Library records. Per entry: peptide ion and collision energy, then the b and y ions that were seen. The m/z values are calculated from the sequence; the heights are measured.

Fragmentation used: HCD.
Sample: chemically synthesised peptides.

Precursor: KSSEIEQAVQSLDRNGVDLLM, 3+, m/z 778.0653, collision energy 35
<pre>
978.985 999 = b18(2+),
150.058 440 = y1,
263.142 360 = y2,
1035.527 250 = b19(2+),
873.431 240 = b8,
972.500 120 = b9,
437.219 100 = b8(2+),
545.293 100 = b5,
802.394 100 = b7,
674.336 80 = b6,
921.471 70 = b17(2+),
401.701 60 = b7(2+),
871.937 60 = b16(2+),
432.209 50 = b4,
786.405 40 = b14(2+),
843.426 40 = b15(2+),
1032.514 40 = y9,
216.134 30 = b2,
594.299 30 = b11(2+),
1092.069 30 = b20(2+),
1100.558 30 = b10,
337.671 20 = b6(2+),
486.753 20 = b9(2+),
573.303 20 = y10(2+),
647.343 20 = y6,
1145.598 20 = y10,
1232.630 20 = y11,
303.166 10 = b3,
761.386 10 = y7,
917.487 10 = y8
</pre>

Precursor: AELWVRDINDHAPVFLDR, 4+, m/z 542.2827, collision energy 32
<pre>
746.420 999 = y6,
656.015 490 = y16(3+),
201.087 370 = b2,
550.298 220 = y4,
618.320 200 = y15(3+),
373.713 190 = y6(2+),
175.119 180 = y1,
817.457 160 = y7,
699.029 130 = y17(3+),
675.333 110 = b11(2+),
649.367 100 = y5,
403.230 70 = y3,
477.761 70 = y8(2+),
556.294 60 = y14(3+),
626.328 40 = b16(3+),
290.146 30 = y2,
314.171 30 = b3,
523.271 30 = y13(3+),
648.838 30 = y11(2+),
710.852 30 = b12(2+),
1212.601 30 = b10,
409.232 20 = y7(2+),
592.296 20 = y10(2+),
706.352 20 = y12(2+),
784.402 20 = y13(2+),
808.913 20 = b14(2+),
833.937 20 = y14(2+),
926.976 20 = y15(2+),
500.250 10 = b4,
870.447 10 = b7,
954.516 10 = y8
</pre>

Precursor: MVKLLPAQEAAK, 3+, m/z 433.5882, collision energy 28
<pre>
357.693 999 = y7(2+),
714.378 609 = y7,
617.325 579 = y6,
546.288 420 = y5,
585.379 360 = b5,
472.295 300 = b4,
418.230 290 = y4,
534.824 220 = y10(2+),
147.113 210 = y1,
289.187 170 = y3,
584.358 120 = y11(2+),
218.150 110 = y2,
231.116 110 = b2,
341.720 90 = b6(2+),
359.211 80 = b3,
940.546 80 = y9,
827.462 70 = y8,
753.469 60 = b7,
293.193 40 = b5(2+),
273.648 30 = y5(2+),
377.238 30 = b7(2+),
414.235 20 = y8(2+),
441.267 20 = b8(2+),
236.651 10 = b4(2+)
</pre>

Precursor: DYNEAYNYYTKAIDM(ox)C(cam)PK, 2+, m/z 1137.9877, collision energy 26
<pre>
551.232 999 = y4,
1080.474 519 = y17(2+),
244.166 410 = y2,
1242.586 410 = y10,
877.400 380 = y14(2+),
666.259 370 = y5,
850.380 370 = y7,
1079.522 340 = y9,
593.220 320 = b5,
841.881 280 = y13(2+),
1033.390 270 = b8,
978.475 220 = y8,
998.943 220 = y16(2+),
779.343 210 = y6,
1519.692 210 = y12,
756.284 200 = b6,
404.196 180 = y3,
1724.744 180 = b14,
941.921 170 = y15(2+),
522.183 150 = b4,
1405.649 150 = y11,
870.326 120 = b7,
1496.633 70 = b12,
1609.717 70 = b13,
393.140 60 = b3,
1196.453 60 = b9,
279.098 50 = b2,
760.350 50 = y12(2+)
</pre>

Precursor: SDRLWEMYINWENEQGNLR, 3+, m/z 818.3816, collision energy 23
<pre>
830.411 999 = y7,
959.454 766 = y8,
1081.477 630 = b8,
459.267 520 = y4,
1194.561 520 = b9,
541.242 493 = b8(2+),
812.367 479 = b12(2+),
1308.604 465 = b10,
747.845 452 = b11(2+),
1259.576 452 = y10,
573.270 424 = y9(2+),
587.326 410 = y5,
918.414 410 = b7,
1145.533 383 = y9,
630.292 370 = y10(2+),
597.784 356 = b9(2+),
654.806 301 = b10(2+),
716.369 287 = y6,
787.373 246 = b6,
933.909 205 = b14(2+),
175.119 178 = y1,
288.203 164 = y2,
658.331 164 = b5,
686.834 137 = y11(2+),
415.709 110 = y7(2+),
1083.471 110 = b17(2+),
402.246 96 = y3,
768.365 96 = y12(2+),
997.939 82 = b15(2+),
480.231 68 = y8(2+),
1372.660 68 = y11,
1494.683 68 = b11,
459.711 55 = b7(2+),
472.251 55 = b4,
869.388 55 = b13(2+),
833.886 41 = y13(2+),
898.407 41 = y14(2+),
1140.013 41 = b18(2+),
1026.449 27 = b16(2+),
1623.726 27 = b12,
359.167 14 = b3
</pre>